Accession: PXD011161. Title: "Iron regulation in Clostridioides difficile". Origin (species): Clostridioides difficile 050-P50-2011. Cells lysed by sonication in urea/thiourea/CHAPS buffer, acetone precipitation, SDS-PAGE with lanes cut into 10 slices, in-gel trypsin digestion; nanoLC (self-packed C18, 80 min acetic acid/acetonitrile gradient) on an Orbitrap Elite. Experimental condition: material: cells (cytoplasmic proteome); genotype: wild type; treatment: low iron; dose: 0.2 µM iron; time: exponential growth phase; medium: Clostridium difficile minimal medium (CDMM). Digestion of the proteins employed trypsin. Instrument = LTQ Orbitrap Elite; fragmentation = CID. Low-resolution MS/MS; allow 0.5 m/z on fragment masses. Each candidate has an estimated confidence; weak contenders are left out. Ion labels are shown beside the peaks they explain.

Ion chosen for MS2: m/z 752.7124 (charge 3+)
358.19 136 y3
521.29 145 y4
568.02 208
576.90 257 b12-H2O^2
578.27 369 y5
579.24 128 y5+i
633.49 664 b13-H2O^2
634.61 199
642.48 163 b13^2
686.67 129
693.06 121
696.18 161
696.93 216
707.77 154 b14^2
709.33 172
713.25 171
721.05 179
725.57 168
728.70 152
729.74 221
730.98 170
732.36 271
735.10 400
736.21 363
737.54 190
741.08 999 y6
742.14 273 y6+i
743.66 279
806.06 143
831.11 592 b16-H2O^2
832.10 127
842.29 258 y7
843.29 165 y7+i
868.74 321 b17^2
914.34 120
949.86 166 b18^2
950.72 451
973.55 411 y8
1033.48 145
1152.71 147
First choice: IPVLGGETNTSTIMTYGYNPK - 0.90
Elemental formula: C100H158N24O33S; Monoisotopic mass: 2255.1144 Da; Precursor error: +0.4 ppm; Bonds covered: 6 of 20; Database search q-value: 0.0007; Neutral mass: 2255.115 Da; Order taken from the database: I1-I13, N19-K21